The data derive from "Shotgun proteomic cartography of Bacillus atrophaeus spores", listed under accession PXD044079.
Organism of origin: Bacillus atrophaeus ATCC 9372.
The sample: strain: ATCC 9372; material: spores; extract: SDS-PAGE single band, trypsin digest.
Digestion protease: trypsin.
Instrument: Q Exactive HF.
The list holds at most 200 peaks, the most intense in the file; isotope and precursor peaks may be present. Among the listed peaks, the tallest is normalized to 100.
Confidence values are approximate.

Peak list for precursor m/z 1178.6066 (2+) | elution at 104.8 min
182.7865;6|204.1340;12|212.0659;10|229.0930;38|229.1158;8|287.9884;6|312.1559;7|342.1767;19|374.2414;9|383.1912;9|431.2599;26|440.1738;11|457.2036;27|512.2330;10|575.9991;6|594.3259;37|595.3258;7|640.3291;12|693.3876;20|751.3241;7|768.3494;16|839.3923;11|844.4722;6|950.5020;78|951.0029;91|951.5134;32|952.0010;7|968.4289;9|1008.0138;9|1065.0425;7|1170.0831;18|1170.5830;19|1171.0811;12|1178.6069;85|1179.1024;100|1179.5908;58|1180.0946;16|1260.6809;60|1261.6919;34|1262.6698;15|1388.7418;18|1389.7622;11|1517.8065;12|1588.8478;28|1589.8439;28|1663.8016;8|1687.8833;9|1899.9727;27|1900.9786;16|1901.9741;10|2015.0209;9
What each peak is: 204.1340 y2, 212.0659 b2-NH3, 229.0930 b2, 229.1158 internal LD, 312.1559 internal PDV, 342.1767 b3, 374.2414 y4, 383.1912 internal PDVA, 431.2599 y5, 440.1738 b4-NH3, 457.2036 b4, 512.2330 internal PDVAE, 594.3259 y6, 595.3258 y6+i, 640.3291 internal PDVAEK, 693.3876 y7, 751.3241 b7-NH3, 768.3494 b7, 839.3923 b8, 844.4722 y16²⁺, 950.5020 y18²⁺, 951.0029 y18²⁺+i, 968.4289 b9, 1008.0138 y19²⁺, 1170.0831 precursor-NH3²⁺, 1170.5830 precursor-NH3²⁺+i, 1171.0811 precursor-NH3²⁺+2i, 1178.6069 precursor²⁺, 1179.1024 precursor²⁺+i, 1260.6809 y12, 1261.6919 y12+i, 1517.8065 y14, 1588.8478 y15, 1589.8439 y15+i, 1663.8016 b15, 1899.9727 y18, 1900.9786 y18+i, 1901.9741 y18+2i, 2015.0209 y19
Matches:
1) NNLDPDVAEKPEDLIVYGGIGK, probability 0.99
PTMs: none | Matched intensity: 83% | Source protein: Urocanate hydratase (hutU, A0ABM5M2R1) | Protein positions: 32-53 | Measured neutral mass: 2355.199 Da